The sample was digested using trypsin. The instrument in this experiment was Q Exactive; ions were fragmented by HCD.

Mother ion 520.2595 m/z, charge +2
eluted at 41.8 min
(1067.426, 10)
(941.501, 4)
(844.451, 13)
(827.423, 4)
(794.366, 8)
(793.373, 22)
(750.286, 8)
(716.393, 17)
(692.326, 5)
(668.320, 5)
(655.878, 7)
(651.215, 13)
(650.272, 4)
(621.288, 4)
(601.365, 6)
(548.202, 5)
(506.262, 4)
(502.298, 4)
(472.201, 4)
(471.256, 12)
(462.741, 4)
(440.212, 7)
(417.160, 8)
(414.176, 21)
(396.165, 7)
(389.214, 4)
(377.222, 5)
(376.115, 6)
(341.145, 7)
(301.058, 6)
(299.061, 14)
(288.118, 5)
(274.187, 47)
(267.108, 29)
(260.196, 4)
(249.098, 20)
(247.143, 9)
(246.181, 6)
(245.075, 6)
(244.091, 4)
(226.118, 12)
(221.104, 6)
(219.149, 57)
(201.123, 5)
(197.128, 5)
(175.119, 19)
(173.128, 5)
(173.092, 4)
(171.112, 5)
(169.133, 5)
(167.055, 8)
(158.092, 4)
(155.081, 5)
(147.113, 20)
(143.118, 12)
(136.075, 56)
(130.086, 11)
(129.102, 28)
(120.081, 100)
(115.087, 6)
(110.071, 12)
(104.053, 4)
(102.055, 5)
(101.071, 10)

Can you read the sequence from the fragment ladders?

The 2+ precursor ion, m/z 520.2595, has neutral mass 1038.504 Da.

Starting from water plus a proton (19.018), the y series reads from the C-terminus:
y1 147.113: +128.095 = K
y2 246.181: +99.068 = V
y3 377.222: +131.041 = M
y4 506.262: +129.040 = E
y5 621.288: +115.026 = D
y6 692.326: +71.038 = A
y7 793.373: +101.047 = T
From the final y ion to the full peptide (MH+): 246.14 = a gap (could be F + V, in either order)

Reading, N- to C-terminus: [gap 246.14]TADEMVK (unresolved stretches are given as masses).

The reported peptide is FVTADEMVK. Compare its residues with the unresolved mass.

246.14: FV, 246.137 by calculation
Its calculated mass is 1038.506 Da, and the precursor gives 1038.504.

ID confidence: confident
Peaks accounted for: 147.11 y1+ | 246.18 y2+ | 377.22 y3+ | 506.26 y4+ | 621.29 y5+ | 692.33 y6+ | 793.37 y7+ | 247.14 b2+ | 129.10 y1-H2O+ | 130.09 y1-NH3+ | 219.15 a2+ | 288.12 int. TAD | 376.12 int. DEM | 417.16 int. TADE | 102.06 immonium E | 104.05 immonium M | 120.08 immonium F